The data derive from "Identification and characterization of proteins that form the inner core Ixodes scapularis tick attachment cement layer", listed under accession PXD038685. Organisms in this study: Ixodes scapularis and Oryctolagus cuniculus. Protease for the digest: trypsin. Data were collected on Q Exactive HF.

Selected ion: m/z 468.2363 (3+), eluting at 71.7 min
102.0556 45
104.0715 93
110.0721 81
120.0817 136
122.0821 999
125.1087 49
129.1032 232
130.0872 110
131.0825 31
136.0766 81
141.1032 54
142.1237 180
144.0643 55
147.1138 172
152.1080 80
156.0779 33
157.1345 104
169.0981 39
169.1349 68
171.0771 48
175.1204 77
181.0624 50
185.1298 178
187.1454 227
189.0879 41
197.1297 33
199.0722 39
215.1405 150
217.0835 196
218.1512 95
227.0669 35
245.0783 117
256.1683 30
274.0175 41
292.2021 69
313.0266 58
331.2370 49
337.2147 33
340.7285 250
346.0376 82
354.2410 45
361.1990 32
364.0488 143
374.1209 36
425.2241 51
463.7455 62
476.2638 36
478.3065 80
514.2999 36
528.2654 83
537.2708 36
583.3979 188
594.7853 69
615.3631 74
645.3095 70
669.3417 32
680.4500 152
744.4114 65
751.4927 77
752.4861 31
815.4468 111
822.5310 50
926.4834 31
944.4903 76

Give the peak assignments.
147.1138 [y1] | 218.1512 [y2] | 331.2370 [y3] | 478.3065 [y4] | 615.3631 [y5] | 744.4114 [y6] | 815.4468 [y7] | 944.4903 [y8] | 537.2708 [y9++] | 594.7853 [y10++] | 645.3095 [y11++] | 215.1405 [b2] | 129.1032 [y1-H2O] | 130.0872 [y1-NH3] | 926.4834 [y8-H2O] | 463.7455 [y8-H2O++] | 528.2654 [y9-H2O++] | 197.1297 [b2-H2O] | 187.1454 [a2] | 374.1209 [internal DEE] | 102.0556 [imm. E] | 110.0721 [imm. H] | 120.0817 [imm. F]

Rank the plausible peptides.
LTDEEAEHFLAK
Probability correct: 0.99

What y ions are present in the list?
y1, y2, y3, y4, y5, y6, y7, y8, y9, y10 and y11.